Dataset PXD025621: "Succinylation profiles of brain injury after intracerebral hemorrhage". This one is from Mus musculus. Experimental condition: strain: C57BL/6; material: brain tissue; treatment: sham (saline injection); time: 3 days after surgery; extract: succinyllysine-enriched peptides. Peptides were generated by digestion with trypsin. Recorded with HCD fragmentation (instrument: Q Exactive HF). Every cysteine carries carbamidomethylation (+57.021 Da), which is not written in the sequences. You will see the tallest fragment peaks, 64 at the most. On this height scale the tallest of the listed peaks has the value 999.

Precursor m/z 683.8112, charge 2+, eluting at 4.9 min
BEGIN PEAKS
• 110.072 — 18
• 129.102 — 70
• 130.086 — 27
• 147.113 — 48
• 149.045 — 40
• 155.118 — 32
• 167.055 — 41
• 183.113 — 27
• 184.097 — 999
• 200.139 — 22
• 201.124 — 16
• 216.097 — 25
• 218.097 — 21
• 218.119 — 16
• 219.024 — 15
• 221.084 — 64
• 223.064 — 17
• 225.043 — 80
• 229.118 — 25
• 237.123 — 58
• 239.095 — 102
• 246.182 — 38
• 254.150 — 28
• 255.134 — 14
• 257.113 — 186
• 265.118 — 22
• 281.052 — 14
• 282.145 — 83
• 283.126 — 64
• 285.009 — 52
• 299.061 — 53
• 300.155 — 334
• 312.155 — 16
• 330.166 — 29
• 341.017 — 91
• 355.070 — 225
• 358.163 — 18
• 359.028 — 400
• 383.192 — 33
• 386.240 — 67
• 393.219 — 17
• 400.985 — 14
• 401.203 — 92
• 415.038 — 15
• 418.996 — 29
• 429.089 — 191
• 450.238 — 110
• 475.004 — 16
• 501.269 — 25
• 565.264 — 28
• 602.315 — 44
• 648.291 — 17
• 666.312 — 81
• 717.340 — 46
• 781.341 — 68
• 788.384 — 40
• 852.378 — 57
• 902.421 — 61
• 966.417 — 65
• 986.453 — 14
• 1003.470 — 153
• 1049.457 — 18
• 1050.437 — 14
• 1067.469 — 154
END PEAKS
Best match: AK(succ)TNADTDGM(ox)VK (0.99)
Molecular formula: C54H91N15O24S
Theoretical neutral mass: 1365.6082 Da
Explained intensity: 38%
Backbone bonds with an ion: 11 of 11
Species: Mus musculus
Order not fixed by the main ion series: none
Matched peaks:
147.113 y1
246.182 y2
393.219 y3
450.238 y4
565.264 y5
666.312 y6
781.341 y7
852.378 y8
966.417 y9
1067.469 y10
648.291 y11++
300.155 b2
401.203 b3
129.102 y1-H2O
130.086 y1-NH3
386.240 y4-CH4SO
501.269 y5-CH4SO
602.315 y6-CH4SO
717.340 y7-CH4SO
788.384 y8-CH4SO
902.421 y9-CH4SO
1003.470 y10-CH4SO
1049.457 y10-H2O
1050.437 y10-NH3
282.145 b2-H2O
283.126 b2-NH3
383.192 b3-H2O